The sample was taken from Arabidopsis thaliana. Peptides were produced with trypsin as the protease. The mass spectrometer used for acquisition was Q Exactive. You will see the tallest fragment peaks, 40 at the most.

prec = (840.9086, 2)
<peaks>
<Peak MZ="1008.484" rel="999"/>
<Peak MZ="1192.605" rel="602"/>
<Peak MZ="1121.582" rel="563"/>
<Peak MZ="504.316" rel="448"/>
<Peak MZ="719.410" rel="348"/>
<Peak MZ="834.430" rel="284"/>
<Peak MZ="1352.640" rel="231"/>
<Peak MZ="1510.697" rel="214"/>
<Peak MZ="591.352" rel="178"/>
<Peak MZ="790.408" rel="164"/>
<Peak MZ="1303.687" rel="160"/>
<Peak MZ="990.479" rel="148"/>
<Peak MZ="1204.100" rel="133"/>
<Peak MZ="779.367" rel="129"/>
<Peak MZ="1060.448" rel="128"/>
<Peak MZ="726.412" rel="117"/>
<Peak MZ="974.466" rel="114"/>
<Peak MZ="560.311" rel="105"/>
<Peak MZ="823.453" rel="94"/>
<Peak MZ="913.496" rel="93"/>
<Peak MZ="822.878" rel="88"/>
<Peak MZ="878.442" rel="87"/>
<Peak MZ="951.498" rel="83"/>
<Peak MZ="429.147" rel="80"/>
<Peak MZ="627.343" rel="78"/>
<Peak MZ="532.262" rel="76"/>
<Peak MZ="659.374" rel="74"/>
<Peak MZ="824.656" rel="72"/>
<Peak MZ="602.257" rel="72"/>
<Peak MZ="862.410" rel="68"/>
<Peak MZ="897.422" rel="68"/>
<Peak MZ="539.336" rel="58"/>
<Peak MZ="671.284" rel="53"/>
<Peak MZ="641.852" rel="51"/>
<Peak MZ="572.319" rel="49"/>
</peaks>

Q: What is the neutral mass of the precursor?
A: Multiplying (m/z − 1.00728) by 2 gives a neutral mass of 1679.803 Da.

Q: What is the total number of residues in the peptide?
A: Residue count: 16.

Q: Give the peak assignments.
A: 504.316 -> y4; 591.352 -> y5; 719.410 -> y7; 834.430 -> y8; 1008.484 -> y9; 1121.582 -> y10; 1192.605 -> y11; 1352.640 -> y12; 1510.697 -> y14; 990.479 -> y9-18

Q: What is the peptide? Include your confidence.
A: {"GISAC[+57.0215]AIC[+71.0371]DGASPLFK": "highly likely"}

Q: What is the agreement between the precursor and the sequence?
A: Calculated m/z 840.9078 implies an error of +0.9 ppm.